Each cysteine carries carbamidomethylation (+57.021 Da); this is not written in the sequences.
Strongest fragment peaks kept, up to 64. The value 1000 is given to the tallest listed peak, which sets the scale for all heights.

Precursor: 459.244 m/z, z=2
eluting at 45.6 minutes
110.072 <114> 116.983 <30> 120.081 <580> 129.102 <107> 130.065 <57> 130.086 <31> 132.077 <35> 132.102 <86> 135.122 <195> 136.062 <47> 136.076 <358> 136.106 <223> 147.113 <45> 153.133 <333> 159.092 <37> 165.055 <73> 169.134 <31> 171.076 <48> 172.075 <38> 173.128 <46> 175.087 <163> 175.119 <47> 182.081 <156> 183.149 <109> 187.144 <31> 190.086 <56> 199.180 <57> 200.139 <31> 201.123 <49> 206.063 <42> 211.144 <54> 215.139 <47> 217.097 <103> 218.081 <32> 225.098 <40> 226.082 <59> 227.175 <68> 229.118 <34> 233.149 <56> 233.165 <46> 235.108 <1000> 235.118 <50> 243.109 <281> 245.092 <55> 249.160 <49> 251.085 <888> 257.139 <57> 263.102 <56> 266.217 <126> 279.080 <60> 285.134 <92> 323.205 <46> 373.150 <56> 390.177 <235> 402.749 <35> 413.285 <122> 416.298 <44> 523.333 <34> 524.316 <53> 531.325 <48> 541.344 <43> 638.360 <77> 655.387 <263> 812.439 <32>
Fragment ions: 120.081 (F immonium), 135.122 (y1-H2O), 136.106 (y1-NH3), 153.133 (y1), 235.108 (a2), 245.092 (b2-H2O), 263.102 (b2), 266.217 (y2), 390.177 (internal FNQ), 413.285 (y3), 523.333 (y4-H2O), 524.316 (y4-NH3), 541.344 (y4), 638.360 (y5-NH3), 655.387 (y5)
Leading candidate: DFNQFIK[Label:13C(6)] (prob. 0.99)
Modified residues: a heavy SILAC label on K7 | Formula: C37[13C]6H62N10O12 | Bonds covered: 5 of 6 | Stretches of unproven order: D1-F2

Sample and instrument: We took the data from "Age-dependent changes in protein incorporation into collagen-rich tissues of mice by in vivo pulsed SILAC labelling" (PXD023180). Origin (species): Mus musculus. Conditions of this sample: treatment: pulsed SILAC heavy lysine diet. Cleaved with trypsin. The spectra were recorded with HCD fragmentation.